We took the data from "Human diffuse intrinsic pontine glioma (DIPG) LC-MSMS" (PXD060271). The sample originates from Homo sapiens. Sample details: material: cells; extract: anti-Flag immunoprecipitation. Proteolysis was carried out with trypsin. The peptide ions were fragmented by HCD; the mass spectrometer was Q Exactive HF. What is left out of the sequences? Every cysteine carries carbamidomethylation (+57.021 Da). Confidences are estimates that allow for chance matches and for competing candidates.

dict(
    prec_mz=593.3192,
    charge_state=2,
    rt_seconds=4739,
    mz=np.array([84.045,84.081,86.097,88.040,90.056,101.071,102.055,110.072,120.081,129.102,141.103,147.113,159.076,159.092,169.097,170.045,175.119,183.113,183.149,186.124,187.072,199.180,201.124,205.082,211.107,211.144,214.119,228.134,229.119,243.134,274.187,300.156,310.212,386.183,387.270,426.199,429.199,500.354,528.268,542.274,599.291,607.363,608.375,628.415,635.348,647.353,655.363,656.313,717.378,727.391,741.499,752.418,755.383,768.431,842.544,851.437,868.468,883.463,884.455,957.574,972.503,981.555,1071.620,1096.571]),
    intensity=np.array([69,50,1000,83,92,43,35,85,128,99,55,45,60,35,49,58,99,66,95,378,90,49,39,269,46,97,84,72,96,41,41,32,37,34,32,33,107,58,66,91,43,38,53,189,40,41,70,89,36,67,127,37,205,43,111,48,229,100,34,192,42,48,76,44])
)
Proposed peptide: NVTFHGVLLDA
Assignment confidence: 99%
Modified residues: none
Bond coverage: 7 of 10
Protein match: Fatty acid synthase (FASN, P49327)
Protein positions: 1788-1798
Protein's organism: Homo sapiens
Precursor neutral mass: 1184.624 Da
Residues the ladder does not order: N1-V2, T3-H5
Assignments:
- y1, 90.056
- y2, 205.082
- y9, 972.503
- b2, 214.119
- b5, 599.291
- b5^2+, 300.156
- b6, 656.313
- b7, 755.383
- b8, 868.468
- b9, 981.555
- b10, 1096.571
- y2-H2O, 187.072
- b8-NH3, 851.437
- a2, 186.124
- a7, 727.391
- VT-H2O internal, 183.113
- VT internal, 201.124
- LD internal, 229.119
- TFH internal, 386.183
- imm(L/I), 86.097
- imm(D), 88.040
- imm(H), 110.072
- imm(F), 120.081